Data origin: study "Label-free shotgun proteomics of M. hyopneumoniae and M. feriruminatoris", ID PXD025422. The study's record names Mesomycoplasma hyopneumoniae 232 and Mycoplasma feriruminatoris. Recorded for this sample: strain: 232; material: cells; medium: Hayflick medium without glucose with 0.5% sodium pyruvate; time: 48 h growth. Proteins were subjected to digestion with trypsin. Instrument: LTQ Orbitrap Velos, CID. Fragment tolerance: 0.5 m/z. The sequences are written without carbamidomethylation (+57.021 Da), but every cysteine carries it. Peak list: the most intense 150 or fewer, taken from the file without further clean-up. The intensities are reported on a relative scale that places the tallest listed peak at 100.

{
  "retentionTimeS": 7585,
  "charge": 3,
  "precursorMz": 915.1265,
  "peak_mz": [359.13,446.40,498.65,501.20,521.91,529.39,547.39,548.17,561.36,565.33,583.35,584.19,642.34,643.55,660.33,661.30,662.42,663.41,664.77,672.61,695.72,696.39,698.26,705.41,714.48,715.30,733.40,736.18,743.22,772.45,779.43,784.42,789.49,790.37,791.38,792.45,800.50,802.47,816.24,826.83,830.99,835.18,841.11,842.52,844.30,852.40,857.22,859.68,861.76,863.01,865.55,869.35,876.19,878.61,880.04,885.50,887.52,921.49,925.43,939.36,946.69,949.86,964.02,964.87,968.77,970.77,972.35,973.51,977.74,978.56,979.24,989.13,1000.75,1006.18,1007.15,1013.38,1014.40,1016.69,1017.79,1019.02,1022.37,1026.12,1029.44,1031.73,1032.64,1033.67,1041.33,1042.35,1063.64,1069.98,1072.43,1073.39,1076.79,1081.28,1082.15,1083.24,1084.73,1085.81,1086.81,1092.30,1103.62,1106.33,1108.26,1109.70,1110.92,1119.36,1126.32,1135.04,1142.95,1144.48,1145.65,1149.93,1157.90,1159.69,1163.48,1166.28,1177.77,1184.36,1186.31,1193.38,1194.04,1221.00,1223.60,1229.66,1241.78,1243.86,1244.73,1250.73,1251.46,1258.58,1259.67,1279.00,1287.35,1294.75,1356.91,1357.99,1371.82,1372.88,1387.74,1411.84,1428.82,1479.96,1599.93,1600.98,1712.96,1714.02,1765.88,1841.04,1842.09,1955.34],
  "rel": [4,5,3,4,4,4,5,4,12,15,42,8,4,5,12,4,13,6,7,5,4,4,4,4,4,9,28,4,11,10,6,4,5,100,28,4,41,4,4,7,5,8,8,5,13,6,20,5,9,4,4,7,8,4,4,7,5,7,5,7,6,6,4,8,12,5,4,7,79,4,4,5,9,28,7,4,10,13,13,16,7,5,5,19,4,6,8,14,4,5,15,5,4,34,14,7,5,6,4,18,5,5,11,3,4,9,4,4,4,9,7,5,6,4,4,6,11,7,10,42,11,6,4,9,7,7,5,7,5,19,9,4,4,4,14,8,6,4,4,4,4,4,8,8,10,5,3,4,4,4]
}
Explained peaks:
446.40 → y4
561.36 → y5 +D
662.42 → y6 +T
733.40 → y7 +A
790.37 → y8 +G
1031.73 → y10 +QI
1144.48 → y11 +L
1387.74 → y13 +NE
989.13 → y18++
1081.28 → y20++ +PS
1186.31 → y22++ +PI
1229.66 → y23++ +S
583.35 → b6
1243.86 → b12
1356.91 → b13 +L
1599.93 → b15 +NE
800.50 → b15++
1712.96 → b16 +L
857.22 → b16++
1841.04 → b17 +Q
977.74 → b18++ +I
1006.18 → b19++ +G
1092.30 → b21++ +AT
1193.38 → b23++ +DS
715.30 → y7-H2O
772.45 → y8-H2O
885.50 → y9-H2O
565.33 → b6-H2O
968.77 → b18-H2O++
584.19 → b6 M+1
663.41 → y6 M+1
791.38 → y8 M+1
1145.65 → y11 M+1
1244.73 → b12 M+1
1357.99 → b13 M+1
1600.98 → b15 M+1
1714.02 → b16 M+1
1842.09 → b17 M+1
Best match: EGVSPIPSFTDILNELQIGATDSDPK
Certainty: high, 98%
Modified residues: none
Molecular formula: C120H191N29O44
Calculated mass: 2742.3600 Da
Explained intensity: 50%
Backbone bonds with an ion: 15 of 25
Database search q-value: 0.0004
Protein match: Uncharacterized protein (mhp275, Q601C7)
Order not fixed by the main ion series: E1-V3, P5-I6, P7-S8, F9-I12, N14-E15, D24-K26